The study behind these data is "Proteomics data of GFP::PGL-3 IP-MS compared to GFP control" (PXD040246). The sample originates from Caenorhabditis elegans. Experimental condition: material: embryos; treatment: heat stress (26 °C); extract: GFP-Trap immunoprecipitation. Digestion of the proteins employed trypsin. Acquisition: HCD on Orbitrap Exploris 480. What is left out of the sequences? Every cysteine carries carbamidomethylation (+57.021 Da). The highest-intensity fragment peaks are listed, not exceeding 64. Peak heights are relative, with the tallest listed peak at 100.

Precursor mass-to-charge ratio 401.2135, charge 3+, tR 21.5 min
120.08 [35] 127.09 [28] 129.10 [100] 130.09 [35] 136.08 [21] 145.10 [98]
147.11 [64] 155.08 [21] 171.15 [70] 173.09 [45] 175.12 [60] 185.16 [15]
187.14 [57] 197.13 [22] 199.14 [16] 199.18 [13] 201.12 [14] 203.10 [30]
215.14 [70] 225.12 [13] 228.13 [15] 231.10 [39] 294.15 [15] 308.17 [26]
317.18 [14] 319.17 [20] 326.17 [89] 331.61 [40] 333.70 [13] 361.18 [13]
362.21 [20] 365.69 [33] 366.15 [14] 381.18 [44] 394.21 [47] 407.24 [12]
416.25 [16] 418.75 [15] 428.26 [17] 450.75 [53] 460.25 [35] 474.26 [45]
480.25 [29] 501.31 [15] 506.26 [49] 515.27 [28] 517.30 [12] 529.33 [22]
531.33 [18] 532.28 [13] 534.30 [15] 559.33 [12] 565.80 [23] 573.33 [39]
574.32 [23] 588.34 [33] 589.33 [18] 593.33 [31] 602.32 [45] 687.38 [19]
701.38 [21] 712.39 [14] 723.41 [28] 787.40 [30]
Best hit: ATEIGHLVSM(ox)K (99%)
Modifications: oxidation on M10 | Chemical formula: C51H88N14O17S | Theoretical neutral mass: 1200.6173 Da | Precursor mass error: +1.2 ppm | Explained intensity: 46% | Taxon: Caenorhabditis elegans | Neutral mass: 1200.619 Da
Assignments: 129.10 [y(1)-H2O], 145.10 [a(2)], 147.11 [y(1)], 450.75 [y(8)++], 506.26 [y(9)-H2O++], 394.21 [y(7)++], 173.09 [b(2)], 381.18 [y(3)], 130.09 [y(1)-NH3], 365.69 [y(6)++], 593.33 [y(5)], 787.40 [y(7)], 480.25 [y(4)], 515.27 [y(9)++], 723.41 [y(7)-CH4SO], 308.17 [int IGH], 565.80 [y(10)++], 529.33 [y(5)-CH4SO], 155.08 [b(2)-H2O], 362.21 [y(7)-CH4SO++], 416.25 [y(4)-CH4SO], 418.75 [y(8)-CH4SO++], 294.15 [y(2)], 317.18 [y(3)-CH4SO], 333.70 [y(6)-CH4SO++], 407.24 [int GHLV]